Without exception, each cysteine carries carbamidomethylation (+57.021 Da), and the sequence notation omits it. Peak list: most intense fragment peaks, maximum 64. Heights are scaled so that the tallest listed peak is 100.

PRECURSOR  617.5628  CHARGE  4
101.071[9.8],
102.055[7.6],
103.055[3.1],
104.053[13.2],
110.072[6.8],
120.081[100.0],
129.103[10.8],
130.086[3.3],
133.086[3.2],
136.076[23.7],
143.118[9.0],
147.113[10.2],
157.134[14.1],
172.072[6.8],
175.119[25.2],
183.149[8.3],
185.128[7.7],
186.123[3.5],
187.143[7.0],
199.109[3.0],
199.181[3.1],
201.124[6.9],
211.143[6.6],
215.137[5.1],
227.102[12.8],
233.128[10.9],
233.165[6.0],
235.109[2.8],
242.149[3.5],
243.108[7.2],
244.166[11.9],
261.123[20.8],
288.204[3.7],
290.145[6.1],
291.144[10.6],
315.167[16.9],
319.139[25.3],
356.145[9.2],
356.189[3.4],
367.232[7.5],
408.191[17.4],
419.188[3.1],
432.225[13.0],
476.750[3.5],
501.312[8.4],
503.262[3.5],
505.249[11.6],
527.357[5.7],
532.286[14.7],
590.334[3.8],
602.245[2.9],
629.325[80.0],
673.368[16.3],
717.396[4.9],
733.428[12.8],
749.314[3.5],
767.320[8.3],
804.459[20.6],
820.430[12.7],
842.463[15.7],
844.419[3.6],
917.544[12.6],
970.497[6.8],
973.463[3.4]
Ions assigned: y1 +R at 175.12 | y2 +D at 290.15 | y3 +E at 419.19 | y5 +PL at 629.33 | y5^2 at 315.17 | y8 +QNV at 970.50 | b2 +PY at 261.12 | b3 +F at 408.19 | b4 +P at 505.25 | b7 +IPE at 844.42 | b8 +E at 973.46 | y6-NH3^2 at 356.19 | y8-H2O^2 at 476.75 | a2 at 233.13 | int. PI-CO at 183.15 | int. PE-CO at 199.11 | int. PI at 211.14 | int. PE at 227.10 | int. IQ at 242.15 | int. QN at 243.11 | int. PEE at 356.15 | int. FIQN at 503.26 | int. PEEYTF at 767.32 | Q immonium at 101.07 | E immonium at 102.06 | F immonium at 120.08 | Y immonium at 136.08
Top candidate: PYFPIPEEYTFIQNVPLEDR
Match confidence: 0.99
Next best: none in contention
Modifications: none
Formula: C117H167N25O34
Error: +4.6 ppm
Protein: Heterogeneous nuclear ribonucleoprotein U (HNRNPU, Q00839)
Organism: Homo sapiens
Measured neutral mass: 2466.222 Da
Order not shown by the fragments: P1-Y2, I5-E7, Y9-I12, Q13-V15, P16-L17

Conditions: Taxon: Homo sapiens. Protease used: trypsin. Fragmentation was carried out by HCD.